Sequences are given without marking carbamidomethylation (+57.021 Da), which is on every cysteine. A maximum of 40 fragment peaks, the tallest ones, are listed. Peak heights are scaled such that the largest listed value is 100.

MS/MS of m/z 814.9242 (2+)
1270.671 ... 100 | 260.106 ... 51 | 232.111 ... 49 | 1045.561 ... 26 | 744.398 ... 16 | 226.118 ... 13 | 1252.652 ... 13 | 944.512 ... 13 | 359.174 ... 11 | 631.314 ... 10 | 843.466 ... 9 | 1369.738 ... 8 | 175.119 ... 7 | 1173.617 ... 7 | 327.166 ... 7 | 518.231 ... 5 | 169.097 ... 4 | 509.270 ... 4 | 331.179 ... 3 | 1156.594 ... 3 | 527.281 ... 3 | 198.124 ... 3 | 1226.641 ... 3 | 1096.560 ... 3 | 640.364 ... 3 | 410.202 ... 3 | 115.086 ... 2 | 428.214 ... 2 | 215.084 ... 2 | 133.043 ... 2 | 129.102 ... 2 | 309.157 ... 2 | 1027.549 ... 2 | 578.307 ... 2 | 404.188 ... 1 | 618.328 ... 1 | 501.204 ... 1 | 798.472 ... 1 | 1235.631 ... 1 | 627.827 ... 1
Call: CVVPQTTVILNNDR 99%
Calculated mass: 1627.8352 Da
Precursor error: -0.8 ppm
Intensity explained: 93%
Cleavages seen: 11 of 13
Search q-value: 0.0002
Measured neutral mass: 1627.834 Da
Explained peaks:
ion	m/z
y1 +R	175.119
y3 +ND	404.188
y4 +N	518.231
y5 +L	631.314
y6 +I	744.398
y7 +V	843.466
y8 +T	944.512
y9 +T	1045.561
y10 +Q	1173.617
y11 +P	1270.671
y12 +V	1369.738
b2 +CV	260.106
b3 +V	359.174
y4-NH3	501.204
y9-H2O	1027.549
y10-NH3	1156.594
y10-H2O++	578.307
y11-H2O	1252.652
a1	133.043
a2	232.111
a3	331.179
internal-PQ-CO	198.124
internal-PQ	226.118
internal-PQT-H2O	309.157
internal-PQT	327.166
internal-PQTT	428.214
internal-PQTTV	527.281
internal-PQTTVI	640.364

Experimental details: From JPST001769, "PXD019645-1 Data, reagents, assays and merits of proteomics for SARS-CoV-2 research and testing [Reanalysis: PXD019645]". The protease here was trypsin. Measurements were performed with Orbitrap Fusion Lumos as the instrument.